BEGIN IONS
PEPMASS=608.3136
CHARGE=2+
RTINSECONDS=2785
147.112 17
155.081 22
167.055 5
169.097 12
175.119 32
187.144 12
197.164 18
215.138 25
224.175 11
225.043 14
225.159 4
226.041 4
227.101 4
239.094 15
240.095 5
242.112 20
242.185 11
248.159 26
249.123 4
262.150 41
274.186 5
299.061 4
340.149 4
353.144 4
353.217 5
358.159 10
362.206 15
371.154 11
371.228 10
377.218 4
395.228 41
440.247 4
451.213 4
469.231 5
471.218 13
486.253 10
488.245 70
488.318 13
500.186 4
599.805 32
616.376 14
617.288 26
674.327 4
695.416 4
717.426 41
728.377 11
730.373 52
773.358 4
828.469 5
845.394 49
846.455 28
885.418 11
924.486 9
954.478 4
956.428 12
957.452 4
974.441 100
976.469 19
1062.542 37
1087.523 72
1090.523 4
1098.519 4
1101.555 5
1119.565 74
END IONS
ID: KLEDLEPESR
Assignment confidence: firm, 99%
Modifications: none
Error: -1.3 ppm
Explained intensity: 51%
Cleavages seen: 8 of 9
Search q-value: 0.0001
Protein match: Large ribosomal subunit protein mL54 (Mrpl54, A6K8A2)
Residues: 103-112
Taxon: Rattus norvegicus
Stretches of unproven order: P7-E8
Fragment ions: 175.119: y1; 262.150: y2; 488.245: y4; 617.288: y5; 730.373: y6; 845.394: y7; 974.441: y8; 1087.523: y9; 242.185: b2; 371.228: b3; 486.253: b4; 728.377: b6; 954.478: b8; 471.218: y4-NH3; 956.428: y8-H2O; 224.175: b2-H2O; 225.159: b2-NH3; 353.217: b3-H2O; 469.231: b4-NH3; 599.805: precursor-NH3++; 227.101: int EP; 340.149: int LED-H2O; 358.159: int LED

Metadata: The analysed material came from Rattus norvegicus. The study asks how the activated GLP-1 receptor in pancreatic beta cells links to mitochondrial remodelling. Anti-FLAG co-immunoprecipitates from rat INS-1 832/3 cells stably expressing SNAP/FLAG-tagged human GLP-1R were analysed by label-free LC-MS/MS to define receptor interactors under vehicle versus brief agonist stimulation. The protease used was trypsin. Instrument and fragmentation method: Q Exactive, HCD.